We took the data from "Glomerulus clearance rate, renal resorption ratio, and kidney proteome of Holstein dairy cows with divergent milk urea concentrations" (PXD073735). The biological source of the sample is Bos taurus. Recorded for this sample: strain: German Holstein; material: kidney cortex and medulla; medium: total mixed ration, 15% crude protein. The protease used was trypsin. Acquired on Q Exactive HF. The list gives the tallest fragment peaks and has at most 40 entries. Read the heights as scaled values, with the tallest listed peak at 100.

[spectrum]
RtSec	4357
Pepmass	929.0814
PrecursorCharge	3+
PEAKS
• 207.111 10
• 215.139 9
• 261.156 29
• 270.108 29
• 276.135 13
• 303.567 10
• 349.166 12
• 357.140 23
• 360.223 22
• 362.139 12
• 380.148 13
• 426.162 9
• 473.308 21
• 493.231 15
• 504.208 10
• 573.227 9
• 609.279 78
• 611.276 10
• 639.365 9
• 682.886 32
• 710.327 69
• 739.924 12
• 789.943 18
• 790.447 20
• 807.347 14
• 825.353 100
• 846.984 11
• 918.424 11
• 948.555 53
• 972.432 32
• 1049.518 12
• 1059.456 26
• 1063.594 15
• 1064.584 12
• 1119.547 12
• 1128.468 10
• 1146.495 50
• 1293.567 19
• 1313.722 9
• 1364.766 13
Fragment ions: 349.166 (y2), 609.279 (y4), 710.327 (y5), 825.353 (y6), 972.432 (y7), 1059.456 (y8), 1146.495 (y9), 1293.567 (y10), 215.139 (b2), 1049.518 (b9), 807.347 (y6-H2O), 1128.468 (y9-H2O), 918.424 (b8-H2O), 270.108 (int PGD), 276.135 (int FQ), 357.140 (int SPGD), 504.208 (int PGDSF)
Peptide matches:
  ITFQESETLSPGDSFSSFDTPYC(+71.04)R, probability 90%
Modified residues: propionamide on C23 | Elemental formula: C122H177N29O44S | Theoretical neutral mass: 2784.2225 Da | Intensity explained: 58% | Bond coverage: 10 of 23 | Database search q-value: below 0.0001 | Neutral mass: 2784.222 Da | Residues the ladder does not order: I1-T2, F3-L9, S10-S14, P21-Y22, C23-R24